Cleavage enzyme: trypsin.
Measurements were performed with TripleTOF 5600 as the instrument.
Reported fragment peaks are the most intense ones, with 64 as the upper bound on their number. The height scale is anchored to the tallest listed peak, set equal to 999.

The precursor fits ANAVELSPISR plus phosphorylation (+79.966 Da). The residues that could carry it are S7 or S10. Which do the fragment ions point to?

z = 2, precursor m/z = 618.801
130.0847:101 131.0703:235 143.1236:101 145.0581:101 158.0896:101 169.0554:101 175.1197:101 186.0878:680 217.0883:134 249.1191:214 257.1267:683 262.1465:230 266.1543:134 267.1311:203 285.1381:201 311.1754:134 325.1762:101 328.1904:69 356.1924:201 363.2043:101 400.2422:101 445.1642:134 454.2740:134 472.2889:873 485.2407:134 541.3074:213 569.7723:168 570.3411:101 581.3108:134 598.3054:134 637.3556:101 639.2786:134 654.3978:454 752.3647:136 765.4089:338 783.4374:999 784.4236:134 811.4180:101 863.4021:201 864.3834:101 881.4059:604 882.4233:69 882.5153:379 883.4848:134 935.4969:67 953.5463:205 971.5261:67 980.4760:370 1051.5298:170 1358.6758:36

For y2 at 262.1465 and y4 at 472.2889, S7 gives a match and placement on S10 gives none. The residue carrying it is S7: ANAVELS[+79.9663]PISR.

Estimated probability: 0.99
What each peak is: 158.0896: a2, 175.1197: y1, 186.0878: b2, 257.1267: b3, 262.1465: y2, 356.1924: b4, 454.2740: y4-H2O, 472.2889: y4, 485.2407: b5, 541.3074: y5-H3PO4, 639.2786: y5, 654.3978: y6-H3PO4, 752.3647: y6, 783.4374: y7-H3PO4, 863.4021: y7-H2O, 864.3834: y7-NH3, 881.4059: y7, 882.5153: y8-H3PO4, 953.5463: y9-H3PO4, 980.4760: y8, 1051.5298: y9